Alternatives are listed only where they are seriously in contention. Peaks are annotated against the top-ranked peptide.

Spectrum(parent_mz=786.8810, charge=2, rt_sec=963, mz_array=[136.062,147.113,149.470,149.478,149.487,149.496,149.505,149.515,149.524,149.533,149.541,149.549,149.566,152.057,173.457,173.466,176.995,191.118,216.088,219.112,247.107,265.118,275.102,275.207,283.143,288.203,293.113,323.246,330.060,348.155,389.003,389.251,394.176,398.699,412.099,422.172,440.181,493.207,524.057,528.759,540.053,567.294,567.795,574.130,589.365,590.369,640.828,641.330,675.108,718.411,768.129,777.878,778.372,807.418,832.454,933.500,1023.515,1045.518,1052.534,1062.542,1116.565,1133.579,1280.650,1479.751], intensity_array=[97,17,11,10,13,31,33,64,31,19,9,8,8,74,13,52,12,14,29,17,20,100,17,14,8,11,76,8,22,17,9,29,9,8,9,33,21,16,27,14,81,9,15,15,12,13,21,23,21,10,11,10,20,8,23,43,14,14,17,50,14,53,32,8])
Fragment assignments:
147.113	y1
275.207	y2
389.251	y3
589.365	y5
718.411	y6
832.454	y7
933.500	y8
1062.542	y9
1133.579	y10
567.294	y10 2+
1280.650	y11
640.828	y11 2+
293.113	b2
440.181	b3
1045.518	y9-NH3
275.102	b2-H2O
422.172	b3-H2O
493.207	b4-H2O
265.118	a2
777.878	prec-H2O 2+
778.372	prec-NH3 2+
191.118	int(FA-CO)
219.112	int(FA)
348.155	int(FAE)
641.330	y11 2+ isotope
Sequences that fit:
  EYFAETNETVNKK [firm]
Precursor error: +0.4 ppm; Intensity explained: 44%; Neutral mass: 1571.747 Da

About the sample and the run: Cleavage enzyme: trypsin. Precursors were fragmented using HCD; instrument: Orbitrap Fusion.